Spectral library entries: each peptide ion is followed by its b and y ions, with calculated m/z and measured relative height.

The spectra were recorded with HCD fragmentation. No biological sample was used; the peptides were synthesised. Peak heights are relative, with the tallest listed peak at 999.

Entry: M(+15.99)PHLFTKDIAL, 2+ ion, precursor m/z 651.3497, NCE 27
132.102; 85 y1
203.139; 94 y2
245.095; 80 b2
382.154; 56 b3
493.742; 182 b8^2
529.306; 999 y9^2
550.284; 207 b9^2
585.802; 271 b10^2
743.354; 41 b6
807.461; 104 y7
920.545; 71 y8
986.476; 46 b8
1057.604; 61 y9
1099.560; 49 b9

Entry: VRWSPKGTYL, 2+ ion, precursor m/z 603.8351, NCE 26
132.102; 112 y1
256.177; 175 b2
295.165; 386 y2
396.213; 60 y3
406.232; 64 b7^2
456.756; 343 b8^2
529.288; 999 b4
538.288; 744 b9^2
581.329; 116 y5
678.382; 165 y6
754.436; 528 b6
811.457; 197 b7
912.505; 247 b8
951.493; 167 y8

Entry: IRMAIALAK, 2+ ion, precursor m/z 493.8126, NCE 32
147.113; 803 y1
218.150; 635 y2
236.639; 8 b4^2
270.192; 38 b2
293.181; 11 b5^2
328.699; 102 b6^2
331.234; 111 y3
385.241; 30 b7^2
401.233; 17 b3
402.271; 65 y4
437.271; 17 y8^2
472.270; 73 b4
515.355; 16 y5
585.354; 189 b5
656.391; 999 b6
717.433; 72 y7
769.475; 890 b7
840.512; 572 b8

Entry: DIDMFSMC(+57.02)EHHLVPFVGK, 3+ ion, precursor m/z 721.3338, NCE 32
147.113; 63 y1
204.134; 279 y2
229.118; 430 b2
303.203; 238 y3
344.145; 688 b3
448.771; 12 y8^2
450.271; 55 y4
475.186; 43 b4
517.301; 36 y9^2
547.324; 999 y5
581.822; 12 y10^2
646.392; 117 y6
661.837; 98 y11^2
727.358; 103 y12^2
759.476; 78 y7
770.874; 390 y13^2
808.339; 25 b13^2
844.408; 364 y14^2
896.535; 94 y8
909.928; 128 y15^2
967.442; 320 y16^2
1033.594; 69 y9
1162.637; 12 y10
1322.667; 40 y11
1453.708; 12 y12
1540.740; 9 y13